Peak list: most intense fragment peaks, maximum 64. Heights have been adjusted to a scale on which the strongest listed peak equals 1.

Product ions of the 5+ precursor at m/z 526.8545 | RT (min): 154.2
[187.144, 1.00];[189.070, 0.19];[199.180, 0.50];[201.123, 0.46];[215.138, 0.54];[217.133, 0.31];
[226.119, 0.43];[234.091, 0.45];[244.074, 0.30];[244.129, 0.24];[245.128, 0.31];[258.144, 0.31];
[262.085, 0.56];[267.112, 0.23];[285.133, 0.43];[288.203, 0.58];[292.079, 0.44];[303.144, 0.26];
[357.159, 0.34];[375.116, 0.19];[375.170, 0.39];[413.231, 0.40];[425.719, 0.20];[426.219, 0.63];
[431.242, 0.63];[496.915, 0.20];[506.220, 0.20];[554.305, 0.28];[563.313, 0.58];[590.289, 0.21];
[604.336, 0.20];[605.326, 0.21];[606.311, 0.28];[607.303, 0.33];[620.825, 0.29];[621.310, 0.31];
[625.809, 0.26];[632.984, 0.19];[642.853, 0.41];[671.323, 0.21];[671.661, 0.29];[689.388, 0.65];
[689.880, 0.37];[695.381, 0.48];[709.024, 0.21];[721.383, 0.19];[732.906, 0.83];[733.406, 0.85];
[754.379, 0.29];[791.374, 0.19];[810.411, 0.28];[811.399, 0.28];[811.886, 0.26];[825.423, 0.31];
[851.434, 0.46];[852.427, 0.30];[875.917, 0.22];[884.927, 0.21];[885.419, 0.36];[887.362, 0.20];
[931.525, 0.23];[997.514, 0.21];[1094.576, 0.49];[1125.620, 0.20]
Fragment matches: y3 +FHK (431.242) | y10 (1125.620) | y10(2+) (563.313) | y11(2+) +D (620.825) | y14(2+) +DEH (811.399) | y15(2+) +F (884.927) | y15(3+) (590.289) | y16(3+) +K (632.984) | y17(3+) +D (671.323) | y18(3+) +I (709.024) | b2 +MC[Carbamidomethyl] (292.079) | y3-H2O (413.231) | y10-H2O(2+) (554.305) | y15-H2O(2+) (875.917) | b3-H2O (375.116) | y17(3+)+i (671.661)
Top candidate: MC[Carbamidomethyl]TLIDKFDEHDGPVRGIDFHK, 90%
Precursor error: -2.1 ppm; Protein match: Coatomer subunit alpha (COPA, P53621); Protein positions: 40-61; Measured neutral mass: 2629.236 Da; Residues whose order the peaks leave open: M1-C2, T3-L4, D9-H11, G13-D19, F20-K22

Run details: Origin (species): Homo sapiens. Recorded for this sample: material: high-grade serous ovarian tumour tissue; clinical group: high-grade serous ovarian cancer. Proteolysis was carried out with trypsin. Note that fragmentation was by HCD.